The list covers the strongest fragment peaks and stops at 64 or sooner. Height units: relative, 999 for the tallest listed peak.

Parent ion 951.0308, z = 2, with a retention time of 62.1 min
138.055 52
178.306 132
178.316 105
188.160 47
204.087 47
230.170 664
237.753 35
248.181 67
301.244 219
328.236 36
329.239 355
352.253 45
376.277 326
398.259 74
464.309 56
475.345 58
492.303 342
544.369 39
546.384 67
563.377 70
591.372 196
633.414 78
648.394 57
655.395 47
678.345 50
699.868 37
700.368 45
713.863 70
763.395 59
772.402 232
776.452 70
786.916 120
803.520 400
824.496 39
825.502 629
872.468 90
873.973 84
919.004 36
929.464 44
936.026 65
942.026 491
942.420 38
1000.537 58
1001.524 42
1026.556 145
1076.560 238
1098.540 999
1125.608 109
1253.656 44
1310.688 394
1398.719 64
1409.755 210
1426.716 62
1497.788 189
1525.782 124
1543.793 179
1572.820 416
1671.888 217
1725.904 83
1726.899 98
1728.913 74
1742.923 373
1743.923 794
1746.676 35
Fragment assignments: 376.277 [y1 +K(+229.16)], 475.345 [y2 +V], 546.384 [y3 +A], 633.414 [y4 +S], 803.520 [y6 +GI], 1125.608 [y9 +GQD(+21.98)], 1310.688 [y11 +GQ], 1409.755 [y12 +V], 1572.820 [y13 +Y], 786.916 [y13 2+], 329.239 [b1 +(+229.16)-V], 492.303 [b2 +Y], 591.372 [b3 +V], 648.394 [b4 +G], 776.452 [b5 +Q], 1098.540 [b8 +GQD(+21.98)], 1426.716 [b12], 1525.782 [b13 +V], 301.244 [a1], 464.309 [a2], 563.377 [a3], 1398.719 [a12], 1497.788 [a13], 942.026 [prec-H2O 2+], 230.170 [whole tag]
Candidate: (+229.16)-VYVGQGQDGISAVK(+229.16), carrying a sodium ion in place of a proton (+21.982 Da) at an undetermined site - highly likely

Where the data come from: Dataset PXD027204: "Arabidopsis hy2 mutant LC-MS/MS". The origin of the sample is Arabidopsis thaliana. The sample: strain: Col-4; material: seedlings; genotype: wild type; medium: half-strength Murashige and Skoog, 1% sucrose, agar; fraction: 5. Digestion enzyme: trypsin. These are HCD spectra acquired on Orbitrap Fusion Lumos.